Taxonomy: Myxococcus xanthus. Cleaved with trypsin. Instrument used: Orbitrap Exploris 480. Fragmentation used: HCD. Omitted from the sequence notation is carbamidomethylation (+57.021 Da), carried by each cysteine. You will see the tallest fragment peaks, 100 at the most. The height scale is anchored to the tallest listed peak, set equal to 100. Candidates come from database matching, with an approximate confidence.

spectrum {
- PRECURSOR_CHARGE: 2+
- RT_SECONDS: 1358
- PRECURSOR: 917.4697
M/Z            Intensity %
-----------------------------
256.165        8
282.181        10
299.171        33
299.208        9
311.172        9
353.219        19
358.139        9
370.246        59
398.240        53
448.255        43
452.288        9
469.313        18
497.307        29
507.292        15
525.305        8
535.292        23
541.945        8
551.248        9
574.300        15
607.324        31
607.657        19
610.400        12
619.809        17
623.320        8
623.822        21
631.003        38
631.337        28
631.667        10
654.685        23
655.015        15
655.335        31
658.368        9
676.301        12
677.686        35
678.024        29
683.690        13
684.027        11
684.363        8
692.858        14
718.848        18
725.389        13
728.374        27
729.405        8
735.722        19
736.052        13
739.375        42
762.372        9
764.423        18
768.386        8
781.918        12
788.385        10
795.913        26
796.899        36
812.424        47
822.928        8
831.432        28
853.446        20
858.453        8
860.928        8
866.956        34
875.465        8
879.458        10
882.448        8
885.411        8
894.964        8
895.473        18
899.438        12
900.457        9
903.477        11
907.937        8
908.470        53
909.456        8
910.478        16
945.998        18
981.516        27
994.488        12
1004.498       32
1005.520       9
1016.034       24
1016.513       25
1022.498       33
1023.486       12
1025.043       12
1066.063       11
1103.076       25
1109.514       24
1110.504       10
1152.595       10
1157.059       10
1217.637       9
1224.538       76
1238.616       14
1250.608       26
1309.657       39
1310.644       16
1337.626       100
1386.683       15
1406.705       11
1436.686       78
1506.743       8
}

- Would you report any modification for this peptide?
  No.

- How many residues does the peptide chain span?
  18 residues long.

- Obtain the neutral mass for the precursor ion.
  By the relation M = (m/z − 1.00728) × 2, M is 1832.925 Da.

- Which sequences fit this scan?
  AGLGVVLDDDDTKSPGFK - 0.90

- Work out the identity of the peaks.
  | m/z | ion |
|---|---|
| 256.165 | GVV internal |
| 299.171 | b4 |
| 370.246 | a5 |
| 398.240 | b5 |
| 448.255 | y4 |
| 469.313 | a6 |
| 497.307 | b6 |
| 535.292 | y5 |
| 610.400 | b7 |
| 718.848 | y13 2+ |
| 762.372 | b16-NH3 2+ |
| 764.423 | y7 |
| 768.386 | y14 2+ |
| 788.385 | y15-NH3 2+ |
| 796.899 | y15 2+ |
| 853.446 | y16 2+ |
| 879.458 | y8 |
| 908.470 | prec-H2O 2+ |
| 994.488 | y9 |
| 1109.514 | y10 |
| 1224.538 | y11 |
| 1337.626 | y12 |
| 1386.683 | b14 |
| 1436.686 | y13 |

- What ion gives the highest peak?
  The signal at m/z 1337.626 is annotated y12: the last 12 residues (LDDDDTKSPGFK), charge 1+.

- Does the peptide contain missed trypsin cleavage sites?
  missed=1; after K13.

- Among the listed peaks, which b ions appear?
  b4, b5, b6, b7 and b14.